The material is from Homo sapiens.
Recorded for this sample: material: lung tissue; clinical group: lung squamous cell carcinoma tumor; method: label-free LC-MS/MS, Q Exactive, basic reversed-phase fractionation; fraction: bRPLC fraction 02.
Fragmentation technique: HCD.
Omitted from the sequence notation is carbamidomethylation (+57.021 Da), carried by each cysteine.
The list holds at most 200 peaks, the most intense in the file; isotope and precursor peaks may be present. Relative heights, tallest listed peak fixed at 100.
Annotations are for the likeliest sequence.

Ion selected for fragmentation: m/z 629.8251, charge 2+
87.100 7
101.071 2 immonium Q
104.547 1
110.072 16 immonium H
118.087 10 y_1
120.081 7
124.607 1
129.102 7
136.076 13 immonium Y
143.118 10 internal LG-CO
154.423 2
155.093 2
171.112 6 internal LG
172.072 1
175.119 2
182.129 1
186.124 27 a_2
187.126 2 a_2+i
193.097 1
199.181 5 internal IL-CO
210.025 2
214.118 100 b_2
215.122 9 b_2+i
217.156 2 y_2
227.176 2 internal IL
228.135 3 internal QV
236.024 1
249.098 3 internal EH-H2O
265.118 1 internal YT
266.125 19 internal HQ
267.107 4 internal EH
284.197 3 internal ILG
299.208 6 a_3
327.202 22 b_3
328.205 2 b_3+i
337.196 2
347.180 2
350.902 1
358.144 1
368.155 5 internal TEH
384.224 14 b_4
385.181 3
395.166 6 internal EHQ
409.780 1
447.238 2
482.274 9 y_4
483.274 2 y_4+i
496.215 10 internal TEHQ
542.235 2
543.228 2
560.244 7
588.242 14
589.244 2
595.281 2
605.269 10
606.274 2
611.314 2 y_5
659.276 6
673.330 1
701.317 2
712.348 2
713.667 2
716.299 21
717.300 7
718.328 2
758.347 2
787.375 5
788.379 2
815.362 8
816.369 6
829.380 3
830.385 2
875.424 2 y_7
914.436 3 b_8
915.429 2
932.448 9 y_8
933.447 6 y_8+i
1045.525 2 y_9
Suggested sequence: (+43.01)-GILGYTEHQVV
Est. probability: 0.99
Formula: C56H87N15O18
Calculated mass: 1257.6354 Da
Precursor error: +0.2 ppm
Share of listed intensity explained: 67%
Cleavages seen: 8 of 10
Protein's organism: Homo sapiens